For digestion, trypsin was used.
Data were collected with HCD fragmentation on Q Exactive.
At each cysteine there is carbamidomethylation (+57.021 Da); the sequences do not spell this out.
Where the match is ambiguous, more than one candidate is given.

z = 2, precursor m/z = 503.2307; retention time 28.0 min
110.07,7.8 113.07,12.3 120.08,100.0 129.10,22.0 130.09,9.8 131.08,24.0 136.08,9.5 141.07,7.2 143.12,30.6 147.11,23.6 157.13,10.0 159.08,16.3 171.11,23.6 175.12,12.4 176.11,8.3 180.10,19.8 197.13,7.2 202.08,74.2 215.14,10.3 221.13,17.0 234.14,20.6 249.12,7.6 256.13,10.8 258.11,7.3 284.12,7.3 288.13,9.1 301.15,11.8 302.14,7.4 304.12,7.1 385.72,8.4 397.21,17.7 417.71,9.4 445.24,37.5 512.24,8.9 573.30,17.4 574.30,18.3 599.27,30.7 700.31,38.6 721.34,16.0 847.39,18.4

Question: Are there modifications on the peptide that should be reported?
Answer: No, there is none to report.

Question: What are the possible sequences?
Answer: GTFTSDYSK (99%)

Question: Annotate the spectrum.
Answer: 120.08 imm. F; 700.31 y6; 599.27 y5; 131.08 a2; 147.11 y1; 129.10 y1-H2O; 234.14 y2; 847.39 y7; 397.21 y3; 221.13 int TF-CO; 159.08 b2; 130.09 y1-NH3; 136.08 imm. Y; 288.13 b3-H2O; 512.24 y4; 249.12 int TF; 141.07 b2-H2O; 304.12 int TSD

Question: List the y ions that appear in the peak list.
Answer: y1, y2, y3, y4, y5, y6 and y7.

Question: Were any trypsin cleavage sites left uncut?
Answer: None were missed.